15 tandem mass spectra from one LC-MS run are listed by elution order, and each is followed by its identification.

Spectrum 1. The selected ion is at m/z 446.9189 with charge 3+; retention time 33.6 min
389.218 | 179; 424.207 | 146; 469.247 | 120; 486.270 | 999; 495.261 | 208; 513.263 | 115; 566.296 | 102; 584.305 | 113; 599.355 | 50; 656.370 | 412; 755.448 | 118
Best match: EALQAAVGLPVDR (confidence 0.99)
Monoisotopic mass: 1337.7303 Da
Mass error: +3.4 ppm
Order not shown by the fragments: E1-A5, V11-R13
Peak labels: 389.218 [y3]; 486.270 [y4]; 599.355 [y5]; 656.370 [y6]; 755.448 [y7]; 513.263 [b5]; 584.305 [b6]; 469.247 [y4-NH3]; 495.261 [b5-H2O]; 566.296 [b6-H2O]

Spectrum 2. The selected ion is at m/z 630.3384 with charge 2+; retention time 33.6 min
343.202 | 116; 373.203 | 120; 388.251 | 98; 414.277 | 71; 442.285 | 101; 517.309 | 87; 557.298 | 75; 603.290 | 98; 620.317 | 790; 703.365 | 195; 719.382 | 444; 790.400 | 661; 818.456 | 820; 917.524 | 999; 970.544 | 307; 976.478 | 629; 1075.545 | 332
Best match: AIVWSGEELGAK (confidence 0.90)
Monoisotopic mass: 1258.6558 Da
Mass error: +5.2 ppm
Order not shown by the fragments: A1-I2, G6-E8, L9-K12
Peak labels: 388.251 [y4]; 703.365 [y7]; 790.400 [y8]; 976.478 [y9]; 1075.545 [y10]

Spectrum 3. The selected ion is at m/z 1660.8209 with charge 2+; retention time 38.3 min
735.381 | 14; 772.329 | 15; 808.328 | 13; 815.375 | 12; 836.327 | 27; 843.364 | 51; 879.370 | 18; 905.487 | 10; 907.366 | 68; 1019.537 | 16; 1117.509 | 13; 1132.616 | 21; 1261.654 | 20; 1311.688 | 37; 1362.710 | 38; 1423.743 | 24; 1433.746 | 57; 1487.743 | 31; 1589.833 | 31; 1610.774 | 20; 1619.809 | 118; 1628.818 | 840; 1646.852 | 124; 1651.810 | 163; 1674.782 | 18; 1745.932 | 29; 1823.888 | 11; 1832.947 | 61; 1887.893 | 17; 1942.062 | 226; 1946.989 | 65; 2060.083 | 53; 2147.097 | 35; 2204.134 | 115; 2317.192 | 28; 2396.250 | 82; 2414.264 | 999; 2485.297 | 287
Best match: SAEYM[+15.9949]THAPLGSLNSVGGVATEINAVNYVSPR (confidence 0.99)
Monoisotopic mass: 3319.6143 Da
Mass error: +3.9 ppm
Order not shown by the fragments: S1-T6, G18-V19, A25-V26, N27-R32
Peak labels: 735.381 [y6]; 905.487 [y8]; 1019.537 [y9]; 1132.616 [y10]; 1261.654 [y11]; 1362.710 [y12]; 1433.746 [y13]; 1589.833 [y15]; 1646.852 [y16]; 1745.932 [y17]; 1832.947 [y18]; 1946.989 [y19]; 2060.083 [y20]; 2147.097 [y21]; 2204.134 [y22]; 2317.192 [y23]; 2414.264 [y24]; 2485.297 [y25]; 1311.688 [y26++]; 836.327 [b7]; 907.366 [b8]; 1117.509 [b10]; 1674.782 [b16]; 1887.893 [b19]; 2396.250 [y24-H2O]; 772.329 [b7-CH4SO]; 843.364 [b8-CH4SO]; 1610.774 [b16-CH4SO]; 1823.888 [b19-CH4SO]; 808.328 [a7]; 879.370 [a8]; 1628.818 [p-CH4SO++]; 1651.810 [p-H2O++]

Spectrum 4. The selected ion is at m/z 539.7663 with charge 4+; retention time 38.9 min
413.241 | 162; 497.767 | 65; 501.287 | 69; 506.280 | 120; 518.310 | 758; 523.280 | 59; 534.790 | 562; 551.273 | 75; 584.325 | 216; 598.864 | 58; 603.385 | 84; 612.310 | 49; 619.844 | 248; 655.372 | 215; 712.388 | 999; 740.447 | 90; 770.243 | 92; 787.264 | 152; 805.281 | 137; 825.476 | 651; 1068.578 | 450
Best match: AGSMDNGDGIAVGWLGHPVFR (confidence 0.90)
Monoisotopic mass: 2155.0269 Da
Mass error: +4.3 ppm
Order not shown by the fragments: A1-G9, P18-R21
Peak labels: 518.310 [y4]; 655.372 [y5]; 712.388 [y6]; 825.476 [y7]; 413.241 [y7++]; 506.280 [y8++]; 1068.578 [y9]; 534.790 [y9++]; 584.325 [y10++]; 619.844 [y11++]; 805.281 [b9]; 501.287 [y4-NH3]; 497.767 [y8-NH3++]; 787.264 [b9-H2O]

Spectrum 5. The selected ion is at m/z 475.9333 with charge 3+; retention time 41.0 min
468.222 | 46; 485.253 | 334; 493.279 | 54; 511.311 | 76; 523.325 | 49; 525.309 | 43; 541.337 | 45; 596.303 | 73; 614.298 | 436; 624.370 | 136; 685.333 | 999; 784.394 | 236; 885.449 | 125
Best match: VGLTGLTVAEYFR (confidence 0.90)
Monoisotopic mass: 1424.7664 Da
Mass error: +8.2 ppm
Order not shown by the fragments: V1-L6, Y11-R13
Peak labels: 485.253 [y3]; 614.298 [y4]; 685.333 [y5]; 784.394 [y6]; 885.449 [y7]; 541.337 [b6]; 468.222 [y3-NH3]; 523.325 [b6-H2O]; 624.370 [b7-H2O]

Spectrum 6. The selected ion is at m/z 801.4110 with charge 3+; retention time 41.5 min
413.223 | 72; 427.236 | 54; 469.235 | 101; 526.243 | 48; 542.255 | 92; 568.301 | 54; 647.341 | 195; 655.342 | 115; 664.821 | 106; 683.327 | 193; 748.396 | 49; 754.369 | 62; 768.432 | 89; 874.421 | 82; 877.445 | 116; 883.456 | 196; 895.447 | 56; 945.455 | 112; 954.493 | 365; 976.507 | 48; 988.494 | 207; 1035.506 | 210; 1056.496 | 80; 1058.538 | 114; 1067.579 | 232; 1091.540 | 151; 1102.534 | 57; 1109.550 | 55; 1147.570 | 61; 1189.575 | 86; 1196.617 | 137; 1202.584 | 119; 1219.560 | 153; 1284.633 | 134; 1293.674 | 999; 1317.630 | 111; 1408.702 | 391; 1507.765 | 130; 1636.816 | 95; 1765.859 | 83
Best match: QLNAPLEEVDPEIADIIEHEK (confidence 0.99)
Monoisotopic mass: 2401.2013 Da
Mass error: +4.1 ppm
Order not shown by the fragments: Q1-A4, P5-L6, E18-K21
Peak labels: 542.255 [y4]; 655.342 [y5]; 768.432 [y6]; 883.456 [y7]; 954.493 [y8]; 1067.579 [y9]; 1196.617 [y10]; 1293.674 [y11]; 647.341 [y11++]; 1408.702 [y12]; 1507.765 [y13]; 1636.816 [y14]; 1765.859 [y15]; 988.494 [y17++]; 427.236 [b4]; 895.447 [b8]; 1109.550 [b10]; 469.235 [y8-NH3++]; 874.421 [y15-H2O++]; 748.396 [b7-H2O]; 877.445 [b8-H2O]; 976.507 [b9-H2O]; 1091.540 [b10-H2O]; 1189.575 [b11-NH3]; 1317.630 [b12-H2O]; 568.301 [PLEEV internal]; 683.327 [PLEEVD internal]

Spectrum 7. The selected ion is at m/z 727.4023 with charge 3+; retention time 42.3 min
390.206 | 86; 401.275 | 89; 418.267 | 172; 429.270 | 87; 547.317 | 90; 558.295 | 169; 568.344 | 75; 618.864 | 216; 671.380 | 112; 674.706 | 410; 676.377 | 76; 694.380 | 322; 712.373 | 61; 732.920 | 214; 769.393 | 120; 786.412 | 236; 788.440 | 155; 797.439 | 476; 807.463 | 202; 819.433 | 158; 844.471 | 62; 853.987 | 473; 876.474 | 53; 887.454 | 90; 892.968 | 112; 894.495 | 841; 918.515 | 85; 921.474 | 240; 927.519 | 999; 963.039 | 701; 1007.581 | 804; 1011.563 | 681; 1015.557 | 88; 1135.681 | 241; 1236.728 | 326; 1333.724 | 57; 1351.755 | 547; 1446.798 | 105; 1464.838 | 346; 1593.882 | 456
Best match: SAPAFIELDTKLSIFETGIK (confidence 0.99)
Monoisotopic mass: 2179.1776 Da
Mass error: +3.4 ppm
Order not shown by the fragments: S1-A2, T17-K20
Peak labels: 418.267 [y4]; 547.317 [y5]; 694.380 [y6]; 807.463 [y7]; 894.495 [y8]; 1007.581 [y9]; 1135.681 [y10]; 568.344 [y10++]; 1236.728 [y11]; 618.864 [y11++]; 1351.755 [y12]; 676.377 [y12++]; 1464.838 [y13]; 732.920 [y13++]; 1593.882 [y14]; 797.439 [y14++]; 853.987 [y15++]; 927.519 [y16++]; 963.039 [y17++]; 1011.563 [y18++]; 788.440 [y14-H2O++]; 918.515 [y16-H2O++]; 390.206 [FIE internal]; 558.295 [PAFIE internal]; 671.380 [PAFIEL internal]

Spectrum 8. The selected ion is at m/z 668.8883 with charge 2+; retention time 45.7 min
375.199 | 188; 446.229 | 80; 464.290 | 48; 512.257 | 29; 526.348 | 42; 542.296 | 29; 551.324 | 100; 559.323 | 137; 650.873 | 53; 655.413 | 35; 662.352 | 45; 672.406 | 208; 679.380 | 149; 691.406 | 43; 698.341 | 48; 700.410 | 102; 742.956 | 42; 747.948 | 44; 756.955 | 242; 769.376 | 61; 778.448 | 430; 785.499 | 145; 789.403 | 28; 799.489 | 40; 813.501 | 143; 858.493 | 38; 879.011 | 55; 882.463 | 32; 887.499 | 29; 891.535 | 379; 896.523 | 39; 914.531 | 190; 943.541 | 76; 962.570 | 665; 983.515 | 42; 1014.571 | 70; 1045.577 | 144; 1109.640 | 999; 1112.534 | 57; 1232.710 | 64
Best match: NLFAIVQSFGLK (confidence 0.99)
Monoisotopic mass: 1335.7551 Da
Mass error: +5.2 ppm
Order not shown by the fragments: N1-L2, F9-K12
Peak labels: 464.290 [y4]; 551.324 [y5]; 679.380 [y6]; 778.448 [y7]; 891.535 [y8]; 962.570 [y9]; 1109.640 [y10]; 559.323 [b5]; 662.352 [y6-NH3]; 542.296 [b5-NH3]
Probable second peptide in the scan: GYWQELIETLAWAHER/3 at m/z 668.00, with 512.257 [y4]; 698.341 [y5]; 769.376 [y6]; 882.463 [y7]; 983.515 [y8]

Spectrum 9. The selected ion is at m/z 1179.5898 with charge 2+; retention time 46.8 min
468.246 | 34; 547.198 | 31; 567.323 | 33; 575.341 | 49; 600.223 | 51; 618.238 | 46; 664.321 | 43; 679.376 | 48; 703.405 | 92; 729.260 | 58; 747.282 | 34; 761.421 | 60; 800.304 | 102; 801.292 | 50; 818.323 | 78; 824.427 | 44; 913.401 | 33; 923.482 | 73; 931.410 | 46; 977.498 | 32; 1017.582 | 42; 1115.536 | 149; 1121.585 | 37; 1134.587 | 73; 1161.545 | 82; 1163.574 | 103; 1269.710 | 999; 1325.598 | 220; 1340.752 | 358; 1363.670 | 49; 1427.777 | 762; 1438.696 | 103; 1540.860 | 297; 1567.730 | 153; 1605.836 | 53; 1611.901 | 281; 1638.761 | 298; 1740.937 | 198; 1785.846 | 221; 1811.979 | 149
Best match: DTDNTAEALSAPQELVQEVLSK (confidence 0.90)
Monoisotopic mass: 2357.1598 Da
Mass error: +2.2 ppm
Order not shown by the fragments: D1-T5, P12-V16, E18-K22
Peak labels: 575.341 [y5]; 703.405 [y6]; 1269.710 [y11]; 1340.752 [y12]; 1427.777 [y13]; 1540.860 [y14]; 1611.901 [y15]; 1740.937 [y16]; 1811.979 [y17]; 547.198 [b5]; 618.238 [b6]; 747.282 [b7]; 818.323 [b8]; 931.410 [b9]; 600.223 [b6-H2O]; 800.304 [b8-H2O]; 801.292 [b8-NH3]; 913.401 [b9-H2O]; 1638.761 [b16-NH3]; 468.246 [PQEL internal]

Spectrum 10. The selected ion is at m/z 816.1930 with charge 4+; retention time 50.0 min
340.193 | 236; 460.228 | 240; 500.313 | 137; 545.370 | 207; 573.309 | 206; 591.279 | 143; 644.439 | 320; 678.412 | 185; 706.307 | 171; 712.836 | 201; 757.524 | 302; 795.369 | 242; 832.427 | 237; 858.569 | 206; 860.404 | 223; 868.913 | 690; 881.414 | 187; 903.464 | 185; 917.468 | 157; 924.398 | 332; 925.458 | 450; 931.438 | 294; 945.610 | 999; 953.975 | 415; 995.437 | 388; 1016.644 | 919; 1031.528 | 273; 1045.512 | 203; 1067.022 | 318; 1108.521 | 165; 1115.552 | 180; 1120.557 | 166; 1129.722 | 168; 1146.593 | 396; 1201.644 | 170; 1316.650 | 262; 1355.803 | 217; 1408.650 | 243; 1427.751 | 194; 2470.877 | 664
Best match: FIDNTDPAGIDHQIAQLGPELASTLVVVISK (confidence 0.90)
Monoisotopic mass: 3260.7293 Da
Mass error: +4.2 ppm
Order not shown by the fragments: F1-T5, P7-Q13, I14-Q16, P19-E20, V27-K31
Peak labels: 545.370 [y5]; 644.439 [y6]; 757.524 [y7]; 858.569 [y8]; 945.610 [y9]; 1016.644 [y10]; 1129.722 [y11]; 1355.803 [y13]; 678.412 [y13++]; 591.279 [b5]; 706.307 [b6]; 712.836 [b13++]; 868.913 [b16++]; 925.458 [b17++]; 953.975 [b18++]; 1067.022 [b20++]; 500.313 [y10-NH3++]; 860.404 [b16-NH3++]

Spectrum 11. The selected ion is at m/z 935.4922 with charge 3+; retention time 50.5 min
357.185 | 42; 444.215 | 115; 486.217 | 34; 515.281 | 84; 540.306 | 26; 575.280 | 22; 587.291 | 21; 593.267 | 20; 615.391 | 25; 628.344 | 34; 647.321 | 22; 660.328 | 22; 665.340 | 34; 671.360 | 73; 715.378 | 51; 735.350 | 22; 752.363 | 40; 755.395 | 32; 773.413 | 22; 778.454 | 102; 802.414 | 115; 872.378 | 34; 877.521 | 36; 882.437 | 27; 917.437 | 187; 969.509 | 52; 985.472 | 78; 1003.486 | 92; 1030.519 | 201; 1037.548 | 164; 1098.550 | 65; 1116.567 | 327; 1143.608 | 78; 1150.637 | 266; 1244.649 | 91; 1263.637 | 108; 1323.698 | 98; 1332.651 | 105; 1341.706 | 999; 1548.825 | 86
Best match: NLEEPYGSIFLSIPTILDSSLAPDGR (confidence 0.85)
Monoisotopic mass: 2803.4280 Da
Mass error: +9.5 ppm
Order not shown by the fragments: N1-E4, P5-I9, F10-L11, S12-I13, L21-A22, P23-R26
Peak labels: 444.215 [y4]; 628.344 [y6]; 715.378 [y7]; 802.414 [y8]; 917.437 [y9]; 1030.519 [y10]; 1143.608 [y11]; 1244.649 [y12]; 1341.706 [y13]; 671.360 [y13++]; 486.217 [b4]; 1003.486 [b9]; 1263.637 [b11]; 1323.698 [y13-H2O]; 872.378 [b8-H2O]; 985.472 [b9-H2O]; 1332.651 [b12-H2O]; 540.306 [PTILD internal]
Probable second peptide in the scan: TAVATDTILNQQGQNVIC[+57.0215]VYVAIGQK/3 at m/z 935.50, with 660.328 [b7]; 778.454 [y7]; 877.521 [y8]; 1037.548 [y9]; 1150.637 [y10]; 1548.825 [y14]

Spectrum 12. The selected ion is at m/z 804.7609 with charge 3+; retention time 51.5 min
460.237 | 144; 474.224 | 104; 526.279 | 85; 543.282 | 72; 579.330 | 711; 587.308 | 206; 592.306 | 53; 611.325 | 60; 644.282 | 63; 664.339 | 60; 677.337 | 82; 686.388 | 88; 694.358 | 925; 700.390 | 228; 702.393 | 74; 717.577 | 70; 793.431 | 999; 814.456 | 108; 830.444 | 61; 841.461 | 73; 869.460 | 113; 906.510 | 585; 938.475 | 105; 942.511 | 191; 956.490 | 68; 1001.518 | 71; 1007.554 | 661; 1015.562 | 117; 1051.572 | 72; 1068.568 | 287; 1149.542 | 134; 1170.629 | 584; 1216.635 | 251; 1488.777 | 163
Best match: ASSDLLLVQSDLYTLVDGFVTR (confidence 0.90)
Monoisotopic mass: 2411.2584 Da
Mass error: +1.0 ppm
Order not shown by the fragments: A1-L5, V8-L12, G18-R22
Peak labels: 579.330 [y5]; 694.358 [y6]; 793.431 [y7]; 906.510 [y8]; 1007.554 [y9]; 1170.629 [y10]; 474.224 [b5]; 587.308 [b6]; 700.390 [b7]; 677.337 [y6-NH3]; 1488.777 [b14-H2O]

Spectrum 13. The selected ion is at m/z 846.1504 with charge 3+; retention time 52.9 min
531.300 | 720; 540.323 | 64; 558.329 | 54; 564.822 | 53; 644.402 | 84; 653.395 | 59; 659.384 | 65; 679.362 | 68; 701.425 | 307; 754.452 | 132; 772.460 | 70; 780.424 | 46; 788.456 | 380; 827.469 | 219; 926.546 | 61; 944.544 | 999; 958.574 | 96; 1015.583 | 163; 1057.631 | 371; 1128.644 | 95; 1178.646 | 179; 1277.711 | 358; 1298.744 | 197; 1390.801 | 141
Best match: TSLPFLLSSTVLGYIVGSGLPSSIK (confidence 0.90)
Monoisotopic mass: 2535.4200 Da
Mass error: +3.7 ppm
Order not shown by the fragments: T1-L6, S8-V11, G13-Y14, V16-G17, L20-K25
Peak labels: 644.402 [y6]; 701.425 [y7]; 788.456 [y8]; 944.544 [y10]; 1057.631 [y11]; 1277.711 [y13]; 1390.801 [y14]; 659.384 [b6]; 772.460 [b7]; 827.469 [y9-H2O]; 926.546 [y10-H2O]; 754.452 [b7-H2O]; 1128.644 [b11-H2O]; 1298.744 [b13-H2O]; 558.329 [PFLLS internal]

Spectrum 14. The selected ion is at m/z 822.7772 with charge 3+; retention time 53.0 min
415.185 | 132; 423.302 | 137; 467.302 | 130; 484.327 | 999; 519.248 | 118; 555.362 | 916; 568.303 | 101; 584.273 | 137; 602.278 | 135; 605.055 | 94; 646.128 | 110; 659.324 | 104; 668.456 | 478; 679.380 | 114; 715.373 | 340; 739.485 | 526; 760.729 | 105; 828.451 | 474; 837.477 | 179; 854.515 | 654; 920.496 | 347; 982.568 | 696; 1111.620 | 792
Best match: EEFPVLIVAEDIEQDALAPVIR (confidence 0.90)
Monoisotopic mass: 2465.3054 Da
Mass error: +1.8 ppm
Order not shown by the fragments: E1-V5, V8-I12, P19-R22
Peak labels: 484.327 [y4]; 555.362 [y5]; 668.456 [y6]; 739.485 [y7]; 854.515 [y8]; 982.568 [y9]; 1111.620 [y10]; 602.278 [b5]; 715.373 [b6]; 828.451 [b7]; 467.302 [y4-NH3]; 837.477 [y8-NH3]; 584.273 [b5-H2O]; 415.185 [VAED internal]

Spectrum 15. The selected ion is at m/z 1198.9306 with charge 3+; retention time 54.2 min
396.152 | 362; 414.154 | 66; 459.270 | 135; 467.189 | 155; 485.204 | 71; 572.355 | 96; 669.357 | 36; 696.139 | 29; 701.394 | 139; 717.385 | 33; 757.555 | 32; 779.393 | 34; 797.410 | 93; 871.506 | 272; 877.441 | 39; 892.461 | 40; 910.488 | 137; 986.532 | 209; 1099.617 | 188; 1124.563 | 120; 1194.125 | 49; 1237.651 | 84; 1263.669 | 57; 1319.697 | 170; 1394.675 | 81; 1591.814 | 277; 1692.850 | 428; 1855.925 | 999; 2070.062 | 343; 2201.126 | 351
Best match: [-17.0265]-QSQSAPLTVEEQIMTIYTGTNGYLDGLEIGQVR (confidence 0.90)
Monoisotopic mass: 3593.7559 Da
Mass error: +3.9 ppm
Order not shown by the fragments: Q1-A5, P6-I13, T15-I16, G19-T20, G22-Y23, G26-L27, G30-R33
Peak labels: 459.270 [y4]; 572.355 [y5]; 701.394 [y6]; 871.506 [y8]; 986.532 [y9]; 1099.617 [y10]; 1319.697 [y12]; 717.385 [y13++]; 1591.814 [y15]; 1692.850 [y16]; 1855.925 [y17]; 2070.062 [y19]; 2201.126 [y20]; 485.204 [b5]; 1394.675 [b13]; 396.152 [b4-H2O]; 467.189 [b5-H2O]; 877.441 [b9-H2O]

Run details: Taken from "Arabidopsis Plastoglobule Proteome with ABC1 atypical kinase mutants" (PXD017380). The specimen is from Arabidopsis thaliana. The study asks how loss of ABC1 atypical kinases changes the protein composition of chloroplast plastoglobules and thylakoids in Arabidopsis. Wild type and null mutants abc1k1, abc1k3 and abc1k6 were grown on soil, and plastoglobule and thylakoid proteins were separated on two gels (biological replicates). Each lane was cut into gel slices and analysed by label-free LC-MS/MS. Conditions of this sample: strain: Col-0; time: 2.5 weeks growth; medium: soil, 16 hour photoperiod. Digestion of the proteins employed trypsin. The peptides were measured on Q Exactive.